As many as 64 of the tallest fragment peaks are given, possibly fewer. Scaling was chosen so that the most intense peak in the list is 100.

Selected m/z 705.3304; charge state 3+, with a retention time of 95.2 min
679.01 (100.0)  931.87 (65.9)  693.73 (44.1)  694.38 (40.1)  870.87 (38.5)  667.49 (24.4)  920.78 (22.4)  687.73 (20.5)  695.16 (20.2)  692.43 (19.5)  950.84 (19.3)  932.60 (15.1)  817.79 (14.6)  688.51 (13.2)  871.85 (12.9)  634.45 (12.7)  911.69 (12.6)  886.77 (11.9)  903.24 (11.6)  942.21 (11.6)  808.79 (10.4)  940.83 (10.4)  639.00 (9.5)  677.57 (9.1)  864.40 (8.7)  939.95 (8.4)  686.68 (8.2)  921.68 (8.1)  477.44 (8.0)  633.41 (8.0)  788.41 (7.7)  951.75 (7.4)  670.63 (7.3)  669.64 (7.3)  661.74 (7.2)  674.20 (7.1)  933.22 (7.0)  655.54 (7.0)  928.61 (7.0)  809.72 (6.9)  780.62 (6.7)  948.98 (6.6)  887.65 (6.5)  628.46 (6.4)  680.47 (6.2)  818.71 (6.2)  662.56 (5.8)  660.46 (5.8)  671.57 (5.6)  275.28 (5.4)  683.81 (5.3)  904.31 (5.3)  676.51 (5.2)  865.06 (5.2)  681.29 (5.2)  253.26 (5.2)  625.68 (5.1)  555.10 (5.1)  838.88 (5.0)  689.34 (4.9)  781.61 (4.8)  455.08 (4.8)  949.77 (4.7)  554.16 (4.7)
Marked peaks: y6 (633.41); y12++ (679.01); y16++ (903.24); y17++ +G (931.87); b2 +DH (253.26); b9 (928.61); b17++ (948.98); y11-H2O++ (634.45); b17-H2O++ (939.95)
Match: DHGETAFAVYDKFSVGD(+57.02)AK
How sure: 25%
Precursor neutral mass: 2112.969 Da

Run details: The sample was sourced from Homo sapiens. Cleaved with trypsin. For these spectra the fragmentation method was CID. Fragment tolerance: 0.5 m/z.